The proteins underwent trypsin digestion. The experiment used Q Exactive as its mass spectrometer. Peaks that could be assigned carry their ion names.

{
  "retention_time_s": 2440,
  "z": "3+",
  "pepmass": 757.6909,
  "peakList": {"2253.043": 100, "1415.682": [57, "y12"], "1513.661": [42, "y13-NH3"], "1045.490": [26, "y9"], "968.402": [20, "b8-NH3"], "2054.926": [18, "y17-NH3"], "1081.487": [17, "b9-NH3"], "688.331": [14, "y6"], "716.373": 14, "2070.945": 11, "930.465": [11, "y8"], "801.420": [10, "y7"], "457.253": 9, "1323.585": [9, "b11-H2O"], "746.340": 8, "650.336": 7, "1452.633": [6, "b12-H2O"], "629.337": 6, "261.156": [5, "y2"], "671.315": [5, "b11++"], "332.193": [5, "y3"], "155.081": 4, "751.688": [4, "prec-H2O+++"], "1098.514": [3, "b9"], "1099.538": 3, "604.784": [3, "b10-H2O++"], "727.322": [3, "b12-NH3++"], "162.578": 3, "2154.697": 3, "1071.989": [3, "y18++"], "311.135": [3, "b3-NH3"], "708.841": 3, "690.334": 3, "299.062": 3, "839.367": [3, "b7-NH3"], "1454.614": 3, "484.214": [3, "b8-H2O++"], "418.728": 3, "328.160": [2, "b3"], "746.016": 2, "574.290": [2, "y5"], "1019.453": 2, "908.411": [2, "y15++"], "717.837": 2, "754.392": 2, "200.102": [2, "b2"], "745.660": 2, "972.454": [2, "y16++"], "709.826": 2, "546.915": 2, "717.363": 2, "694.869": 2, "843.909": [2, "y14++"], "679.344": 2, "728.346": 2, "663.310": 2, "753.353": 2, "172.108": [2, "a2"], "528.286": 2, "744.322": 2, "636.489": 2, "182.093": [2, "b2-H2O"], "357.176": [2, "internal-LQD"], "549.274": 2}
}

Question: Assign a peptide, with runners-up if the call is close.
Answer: {"QAQQERDELQDEINNQANK": 0.99}

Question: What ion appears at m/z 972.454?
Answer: That peak, m/z 972.454, is y16++: the last 16 residues (QERDELQDEINNQANK), charge 2+.

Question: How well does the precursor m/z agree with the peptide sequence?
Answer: Calculated m/z: 757.6914; error: -0.6 ppm.

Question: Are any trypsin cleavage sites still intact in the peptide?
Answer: Missed cleavages: 1; C-terminal to R6.

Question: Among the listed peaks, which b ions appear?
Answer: b2, b3, b9 and b11.